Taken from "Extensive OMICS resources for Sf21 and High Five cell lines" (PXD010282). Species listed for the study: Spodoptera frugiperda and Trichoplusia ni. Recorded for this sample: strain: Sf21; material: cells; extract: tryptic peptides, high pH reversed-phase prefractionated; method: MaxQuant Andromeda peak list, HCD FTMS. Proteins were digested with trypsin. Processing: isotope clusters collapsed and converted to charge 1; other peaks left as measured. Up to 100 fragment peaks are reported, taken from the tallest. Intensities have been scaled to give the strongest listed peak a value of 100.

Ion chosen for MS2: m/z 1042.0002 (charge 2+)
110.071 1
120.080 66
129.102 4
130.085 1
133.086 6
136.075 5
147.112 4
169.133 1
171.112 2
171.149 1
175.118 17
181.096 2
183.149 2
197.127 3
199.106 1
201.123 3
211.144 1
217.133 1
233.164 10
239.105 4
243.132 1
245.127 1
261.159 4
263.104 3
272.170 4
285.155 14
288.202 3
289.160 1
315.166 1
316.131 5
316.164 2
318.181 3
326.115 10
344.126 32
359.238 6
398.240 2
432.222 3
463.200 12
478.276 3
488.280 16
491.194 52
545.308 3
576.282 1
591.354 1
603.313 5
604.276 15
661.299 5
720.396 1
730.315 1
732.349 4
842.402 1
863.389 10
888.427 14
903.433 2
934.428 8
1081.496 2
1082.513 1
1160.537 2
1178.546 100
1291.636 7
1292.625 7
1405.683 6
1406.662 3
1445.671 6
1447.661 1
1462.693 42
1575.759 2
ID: C[Carbamidomethyl]SIFIGNLPFAMEDEALR
Probability: 99%
Mass error: -2.7 ppm
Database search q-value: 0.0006
Neutral mass: 2081.986 Da
Residues whose order the peaks leave open: C1-I5
Interpreted peaks: y1 175.118 | y2 288.202 | y3 359.238 | y4 488.280 | y5 603.313 | y6 732.349 | y7 863.389 | y8 934.428 | y9 1081.496 | y10 1178.546 | y11 1291.636 | y12 1405.683 | y13 1462.693 | y10-H2O 1160.537 | y13-NH3 1445.671 | b8-NH3 888.427 | internal IG 171.112 | internal LP-CO 183.149 | internal SI 201.123 | internal LP 211.144 | internal PF-CO 217.133 | internal IF-CO 233.164 | internal PF 245.127 | internal IF 261.159 | internal IGN 285.155 | internal PFA 316.164 | internal FIG 318.181 | internal IGNL 398.240 | internal FIGN 432.222 | immonium F 120.080